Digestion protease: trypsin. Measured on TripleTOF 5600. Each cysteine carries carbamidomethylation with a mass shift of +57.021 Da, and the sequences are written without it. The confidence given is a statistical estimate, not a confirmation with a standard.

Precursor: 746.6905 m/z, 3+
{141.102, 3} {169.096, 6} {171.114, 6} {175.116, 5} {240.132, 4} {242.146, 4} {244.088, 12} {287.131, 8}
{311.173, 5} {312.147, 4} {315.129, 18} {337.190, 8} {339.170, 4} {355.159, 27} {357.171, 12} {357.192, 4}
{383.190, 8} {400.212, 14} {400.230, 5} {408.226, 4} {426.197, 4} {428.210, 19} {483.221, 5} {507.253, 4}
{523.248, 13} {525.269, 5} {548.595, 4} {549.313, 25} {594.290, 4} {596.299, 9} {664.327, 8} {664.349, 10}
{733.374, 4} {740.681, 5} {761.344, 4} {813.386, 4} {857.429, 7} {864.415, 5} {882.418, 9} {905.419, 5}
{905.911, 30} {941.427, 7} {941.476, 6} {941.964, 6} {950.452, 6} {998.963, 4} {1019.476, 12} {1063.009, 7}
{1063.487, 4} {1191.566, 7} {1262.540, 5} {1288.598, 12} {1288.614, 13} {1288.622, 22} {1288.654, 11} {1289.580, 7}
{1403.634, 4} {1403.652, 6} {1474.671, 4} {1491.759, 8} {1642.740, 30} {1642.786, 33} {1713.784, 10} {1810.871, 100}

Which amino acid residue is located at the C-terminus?
Arginine, i.e. R.

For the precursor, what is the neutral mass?
2237.050 Da = 3 × (m/z − 1.00728).

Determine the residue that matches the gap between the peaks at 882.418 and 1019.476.
The gap amounts to 137.058; the matching residue is histidine (H) at residue mass 137.059.

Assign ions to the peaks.
175.116 [y1 +R], 549.313 [y5], 664.349 [y6 +D], 882.418 [y7 +W[Dioxidation]], 1019.476 [y8 +H], 1191.566 [y10 +TA], 1288.614 [y11 +P], 1403.634 [y12 +D], 1474.671 [y13 +A], 1642.740 [y15 +PA], 1713.784 [y16 +A], 1810.871 [y17 +P], 998.963 [y19^2+ +DA], 1063.009 [y21^2+ +GA], 171.114 [b2 +IG], 242.146 [b3 +A], 357.171 [b4 +D], 428.210 [b5 +A], 525.269 [b6 +P], 596.299 [b7 +A], 950.452 [b11], 864.415 [y7-H2O], 813.386 [y15-NH3^2+], 339.170 [b4-H2O], 507.253 [b6-H2O], 740.681 [precursor-H2O^3+], 141.102 [AP-CO internal], 169.096 [AP internal], 240.132 [APA internal], 311.173 [APAA internal], 315.129 [GADA internal], 337.190 [APAP internal], 355.159 [ADAP internal], 408.226 [PAPAA internal], 523.248 [PAPAAD internal]

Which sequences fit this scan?
IGADAPAPAADPTAHW[Dioxidation]DGAVFR (very likely, 90%)